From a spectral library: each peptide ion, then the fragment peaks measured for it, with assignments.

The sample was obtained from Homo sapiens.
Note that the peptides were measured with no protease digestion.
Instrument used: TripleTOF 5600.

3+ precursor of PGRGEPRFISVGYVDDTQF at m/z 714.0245
mz 101.0690 abund 10 = Q immonium
mz 119.0470 abund 6
mz 120.0790 abund 27 = F immonium
mz 136.0750 abund 37 = Y immonium
mz 166.0840 abund 12 = y1
mz 193.0980 abund 8
mz 215.1010 abund 9 = internal VD
mz 230.1100 abund 8 = internal TQ
mz 231.1100 abund 16
mz 276.1320 abund 33 = y2-H2O
mz 277.1160 abund 15 = y2-NH3
mz 294.1390 abund 9 = y2
mz 294.1560 abund 6 = b3-NH3
mz 314.1000 abund 9
mz 332.1130 abund 6
mz 397.1300 abund 5
mz 469.2480 abund 15 = a5
mz 497.2430 abund 19 = b5
mz 497.2530 abund 17
mz 505.7750 abund 6 = b9 2+
mz 598.8130 abund 5
mz 627.3320 abund 35 = b12 2+
mz 627.8460 abund 5
mz 695.3630 abund 7
mz 744.3970 abund 19
mz 758.4260 abund 12
mz 815.9000 abund 14 = b15 2+
mz 873.4000 abund 15
mz 880.4330 abund 9 = b8-NH3
mz 915.4340 abund 12 = y16 2+
mz 923.9550 abund 26 = b17 2+
mz 924.4400 abund 6
mz 987.9620 abund 5
mz 987.9990 abund 6 = b18 2+
mz 993.5180 abund 9 = b9-NH3
mz 1097.5890 abund 9 = b10
mz 1134.5970 abund 7
mz 1168.6479 abund 7 = a11
mz 1168.6689 abund 9
mz 1196.6400 abund 9 = b11
mz 1236.6340 abund 8 = b12-NH3
mz 1249.6500 abund 6
mz 1388.7240 abund 55
mz 1415.7350 abund 7
mz 1416.7340 abund 89 = b13
mz 1426.6670 abund 7
mz 1487.8130 abund 25
mz 1515.7900 abund 49
mz 1515.8170 abund 24 = b14
mz 1630.8210 abund 52
mz 1630.8459 abund 35 = b15
mz 1673.8719 abund 6
mz 1727.8361 abund 8 = b16-H2O
mz 1745.8220 abund 44
mz 1745.8490 abund 100 = b16
mz 1745.9210 abund 19
mz 1802.8590 abund 10
mz 1828.8920 abund 56 = b17-H2O
mz 1845.8960 abund 15
mz 1946.9650 abund 5
mz 1956.9420 abund 7 = b18-H2O
mz 1973.9399 abund 18
mz 1973.9611 abund 16
mz 2103.9580 abund 13
ID confidence: 98%